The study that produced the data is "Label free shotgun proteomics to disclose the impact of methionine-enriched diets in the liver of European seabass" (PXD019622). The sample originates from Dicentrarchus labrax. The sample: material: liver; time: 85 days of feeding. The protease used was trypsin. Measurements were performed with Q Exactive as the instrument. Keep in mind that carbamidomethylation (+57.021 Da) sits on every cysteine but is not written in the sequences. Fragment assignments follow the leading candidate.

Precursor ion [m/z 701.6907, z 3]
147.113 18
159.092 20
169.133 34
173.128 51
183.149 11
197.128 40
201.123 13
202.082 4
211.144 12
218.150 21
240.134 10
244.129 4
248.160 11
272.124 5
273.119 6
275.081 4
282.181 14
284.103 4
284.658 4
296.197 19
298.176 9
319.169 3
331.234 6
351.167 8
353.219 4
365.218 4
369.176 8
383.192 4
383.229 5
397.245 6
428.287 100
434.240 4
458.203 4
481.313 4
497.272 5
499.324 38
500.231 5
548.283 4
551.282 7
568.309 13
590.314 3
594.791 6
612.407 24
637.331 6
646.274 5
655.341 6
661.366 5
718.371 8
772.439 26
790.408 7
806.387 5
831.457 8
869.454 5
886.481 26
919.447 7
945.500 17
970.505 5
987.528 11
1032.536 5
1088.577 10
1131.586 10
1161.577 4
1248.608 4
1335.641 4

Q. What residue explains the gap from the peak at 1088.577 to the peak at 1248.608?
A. The difference is 160.031, which corresponds to cysteine (C) with carbamidomethylation, residue mass 160.031.

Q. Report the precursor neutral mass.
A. The neutral mass is 2102.050 Da, from (m/z − 1.00728) × 3.

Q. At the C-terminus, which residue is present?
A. The residue is lysine (K).

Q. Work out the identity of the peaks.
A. 147.113 [y1 +K] | 218.150 [y2 +A] | 331.234 [y3 +L] | 428.287 [y4 +P] | 499.324 [y5 +A] | 612.407 [y6 +L] | 772.439 [y7 +C] | 886.481 [y8 +N] | 987.528 [y9 +T] | 1088.577 [y10 +T] | 1248.608 [y11 +C] | 1335.641 [y12 +S] | 201.123 [b2 +SL] | 298.176 [b3 +P] | 397.245 [b4 +V] | 869.454 [y8-NH3] | 970.505 [y9-NH3] | 173.128 [a2] | 169.133 [internal-PV-CO] | 183.149 [internal-LP-CO] | 197.128 [internal-PV] | 202.082 [internal-SN] | 211.144 [internal-LP] | 273.119 [internal-SNA] | 275.081 [internal-NC] | 282.181 [internal-LAP] | 296.197 [internal-PVV] | 353.219 [internal-APLA] | 383.229 [internal-PVVS] | 497.272 [internal-PVVSN] | 568.309 [internal-PVVSNA]

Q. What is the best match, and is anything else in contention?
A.
1) SLPVVSNASCTTNCLAPLAK, probability 99%